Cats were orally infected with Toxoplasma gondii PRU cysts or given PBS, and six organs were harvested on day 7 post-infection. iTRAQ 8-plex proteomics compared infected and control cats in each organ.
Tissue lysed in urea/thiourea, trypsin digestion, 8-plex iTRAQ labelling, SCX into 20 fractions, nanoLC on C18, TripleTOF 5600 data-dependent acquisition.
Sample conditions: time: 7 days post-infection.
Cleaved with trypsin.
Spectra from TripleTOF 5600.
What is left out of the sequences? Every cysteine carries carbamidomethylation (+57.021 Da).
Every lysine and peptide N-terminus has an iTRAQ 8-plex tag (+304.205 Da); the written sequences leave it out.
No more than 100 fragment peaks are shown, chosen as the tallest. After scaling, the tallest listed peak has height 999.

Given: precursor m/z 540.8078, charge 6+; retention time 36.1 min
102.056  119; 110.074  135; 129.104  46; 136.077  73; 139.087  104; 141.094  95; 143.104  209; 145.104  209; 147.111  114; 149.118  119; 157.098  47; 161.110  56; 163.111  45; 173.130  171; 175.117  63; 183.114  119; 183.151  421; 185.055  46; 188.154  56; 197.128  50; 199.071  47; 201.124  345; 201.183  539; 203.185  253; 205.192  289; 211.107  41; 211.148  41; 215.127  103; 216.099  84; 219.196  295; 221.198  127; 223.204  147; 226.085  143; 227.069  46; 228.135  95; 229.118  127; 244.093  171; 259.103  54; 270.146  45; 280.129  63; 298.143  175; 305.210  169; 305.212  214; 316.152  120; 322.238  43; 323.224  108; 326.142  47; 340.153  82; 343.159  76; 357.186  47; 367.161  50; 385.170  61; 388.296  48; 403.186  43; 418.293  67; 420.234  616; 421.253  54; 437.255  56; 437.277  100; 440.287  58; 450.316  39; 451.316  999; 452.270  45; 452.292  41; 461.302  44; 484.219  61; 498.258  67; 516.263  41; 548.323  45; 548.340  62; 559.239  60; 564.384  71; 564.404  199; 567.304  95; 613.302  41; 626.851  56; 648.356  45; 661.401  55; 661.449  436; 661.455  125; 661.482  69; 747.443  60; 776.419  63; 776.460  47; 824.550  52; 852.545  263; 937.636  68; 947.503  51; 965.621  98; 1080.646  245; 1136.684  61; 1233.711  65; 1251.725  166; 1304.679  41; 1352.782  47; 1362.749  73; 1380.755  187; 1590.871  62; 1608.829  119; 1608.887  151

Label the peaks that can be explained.
y1 = 451.32; y2 = 564.40; y3 = 661.46; b1 = 420.23; b2 = 852.55; b3 = 965.62; b4 = 1080.65; b6 = 1251.73; b7 = 1380.76; b9 = 1608.89; b6-H2O = 1233.71; b7-H2O = 1362.75; b9-H2O = 1590.87; a2 = 824.55; a3 = 937.64; internal DLS = 316.15; internal DLN = 343.16; imm. E = 102.06; intact tag = 305.21

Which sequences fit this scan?
DKLDGNELDLSLSDLNEVPIK [99%]

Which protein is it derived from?
Leucine rich repeat containing 59 (LRRC59, A0ABI8ADK7), residues 13 to 33.

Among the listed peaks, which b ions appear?
b1, b2, b3, b4, b6, b7 and b9.

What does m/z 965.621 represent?
mz=965.621; ion=b3; description=the first 3 residues (DKL), charge 1+